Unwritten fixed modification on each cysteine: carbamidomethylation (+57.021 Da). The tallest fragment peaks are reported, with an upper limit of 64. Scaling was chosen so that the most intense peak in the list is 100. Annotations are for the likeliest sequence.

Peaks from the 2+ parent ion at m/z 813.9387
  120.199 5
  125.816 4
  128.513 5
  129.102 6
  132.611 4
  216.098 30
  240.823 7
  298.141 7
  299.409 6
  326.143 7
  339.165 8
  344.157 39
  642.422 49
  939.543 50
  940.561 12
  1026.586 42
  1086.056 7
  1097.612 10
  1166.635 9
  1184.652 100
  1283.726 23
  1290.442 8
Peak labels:
642.422,y6
939.543,y9
1026.586,y10
1097.612,y11
1184.652,y12
1283.726,y13
216.098,b2
344.157,b3
129.102,y1-H2O
1166.635,y12-H2O
326.143,b3-H2O
298.141,int(PAE)
Interpretation: SQQVSASPAEPLATIK (good, 90%)
Molecular formula: C70H119N19O25
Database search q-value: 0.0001
From protein: Protein kibra-like (LOC113499845, A0A7E5W6D2)
Organism: Trichoplusia ni
Measured neutral mass: 1625.863 Da
Stretches of unproven order: S1-Q2, P8-E10, P11-K16

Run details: The study's record names Spodoptera frugiperda and Trichoplusia ni. Sample conditions: strain: High Five; material: cells; extract: tryptic peptides, high pH reversed-phase prefractionated; method: MaxQuant Andromeda peak list, HCD FTMS. Cleavage enzyme: trypsin. Multiply charged fragments may be listed at their singly charged m/z, since the data were charge-deconvoluted.